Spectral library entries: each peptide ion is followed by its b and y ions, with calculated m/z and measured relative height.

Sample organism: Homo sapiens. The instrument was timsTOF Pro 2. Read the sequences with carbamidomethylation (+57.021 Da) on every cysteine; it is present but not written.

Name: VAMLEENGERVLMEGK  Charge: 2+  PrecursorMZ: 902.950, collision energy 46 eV
302.153 506 (b3)
415.237 641 (b4)
464.217 974 (y4)
544.280 999 (b5)
1018.535 518 (y9)
1132.578 542 (y10)
1228.599 567 (b11)
1261.620 419 (y11)
1341.683 567 (b12)
1390.663 740 (y12)
1472.724 444 (b13)
1503.747 801 (y13)

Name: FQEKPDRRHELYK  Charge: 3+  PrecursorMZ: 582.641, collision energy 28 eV
310.176 401 (y2)
405.177 700 (b3)
423.260 717 (y3)
501.286 589 (y7^2)
607.325 717 (y9^2)
662.331 948 (b10^2)
671.373 444 (y10^2)
689.362 888 (y5)
735.894 999 (y11^2)
745.352 538 (b6)
799.924 760 (y12^2)
800.405 914 (b12^2)
845.463 487 (y6)

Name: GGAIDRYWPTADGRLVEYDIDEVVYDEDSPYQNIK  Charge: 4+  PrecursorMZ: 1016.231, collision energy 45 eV
374.240 870 (y3)
502.298 568 (y4)
547.262 534 (y9^2)
665.362 327 (y5)
686.307 568 (y11^2)
735.841 999 (y12^2)
762.414 482 (y6)
849.446 551 (y7)
864.944 422 (b16^2)
964.473 207 (y8)
1010.997 525 (b18^2)
1016.495 715 (b9)
1021.465 491 (y17^2)
1068.511 413 (b19^2)
1093.516 388 (y9)
1125.053 327 (b20^2)
1182.566 612 (b21^2)
1188.580 362 (b11)
1208.543 379 (y10)
1247.088 844 (b22^2)
1296.622 723 (b23^2)
1346.156 422 (b24^2)
1371.606 620 (y11)
1470.675 758 (y12)
1485.201 164 (b26^2)

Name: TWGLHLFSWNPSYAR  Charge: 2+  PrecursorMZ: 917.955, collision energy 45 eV
345.156 957 (b3)
409.219 873 (y3)
496.251 189 (y4)
593.304 736 (y5)
595.299 641 (b5)
707.347 694 (y6)
708.383 673 (b6)
855.451 526 (b7)
893.426 988 (y7)
942.483 704 (b8)
980.458 547 (y8)
1127.527 999 (y9)
1128.562 200 (b9)
1240.611 694 (y10)
1242.605 725 (b10)
1377.670 305 (y11)
1660.791 463 (b14)

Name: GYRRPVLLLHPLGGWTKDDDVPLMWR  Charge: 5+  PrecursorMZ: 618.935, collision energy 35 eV
267.151 392 (b4^2)
351.691 316 (y5^2)
361.198 565 (y2)
365.211 309 (b6^2)
377.193 212 (b3)
421.753 323 (b7^2)
492.239 177 (y3)
533.294 225 (b4)
534.837 656 (b9^2)
603.367 864 (b10^2)
605.323 791 (y4)
688.337 201 (y11^2)
702.376 999 (y5)
708.435 298 (b12^2)
765.457 305 (b14^2)
801.444 330 (y6)
838.398 375 (y14^2)
858.496 559 (b15^2)
894.941 225 (y15^2)
909.020 180 (b16^2)
916.471 135 (y7)
943.467 333 (y16^2)
955.584 73 (b8)
1031.498 482 (y8)
1068.668 153 (b9)
1146.525 219 (y9)
1205.727 139 (b10)
1274.620 111 (y10)
1375.667 194 (y11)

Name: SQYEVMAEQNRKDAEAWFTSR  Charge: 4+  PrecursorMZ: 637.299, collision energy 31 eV
508.204 593 (b4)
510.267 604 (y4)
607.272 441 (b5)
696.346 976 (y5)
740.868 859 (y12^2)
767.383 546 (y6)
869.419 871 (y14^2)
896.426 674 (y7)
904.937 999 (y15^2)
970.458 895 (y16^2)
1019.992 476 (y17^2)
1082.490 441 (y9)
1084.513 895 (y18^2)

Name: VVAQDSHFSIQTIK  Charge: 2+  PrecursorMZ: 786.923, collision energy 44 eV
689.419 131 (y6)
737.358 999 (b7)
836.488 381 (y7)
884.426 855 (b8)
973.547 736 (y8)
1060.579 513 (y9)
1084.542 723 (b10)
1175.605 145 (y10)
1313.648 894 (b12)
1374.701 237 (y12)
1473.770 237 (y13)

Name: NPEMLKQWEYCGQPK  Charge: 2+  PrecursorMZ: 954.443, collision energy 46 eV
372.224 760 (y3)
585.270 684 (b5)
752.340 999 (y6)
881.382 662 (y7)
1067.462 98 (y8)
1195.520 554 (y9)

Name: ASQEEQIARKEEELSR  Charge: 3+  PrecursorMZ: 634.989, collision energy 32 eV
559.302 467 (y9^2)
571.302 467 (b10^2)
633.320 544 (y5)
673.279 390 (b6)
679.873 343 (y11^2)
744.394 999 (y12^2)
808.916 514 (y13^2)
872.945 390 (y14^2)
890.458 331 (y7)
916.461 390 (y15^2)

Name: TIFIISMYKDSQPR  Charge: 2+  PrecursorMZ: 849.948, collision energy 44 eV
272.172 190 (y2)
362.207 942 (b3)
475.292 753 (b4)
487.262 594 (y4)
588.376 548 (b5)
602.289 292 (y5)
675.408 425 (b6)
730.384 302 (y6)
893.448 999 (y7)
969.511 379 (b8)
1024.488 230 (y8)
1111.520 502 (y9)
1212.633 241 (b10)
1224.604 942 (y10)
1337.688 97 (y11)
1427.724 425 (b12)
1484.757 220 (y12)

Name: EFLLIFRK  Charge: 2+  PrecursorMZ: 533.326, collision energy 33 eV
303.214 917 (y2)
450.282 329 (y3)
563.366 848 (y4)
676.450 999 (y5)
789.535 862 (y6)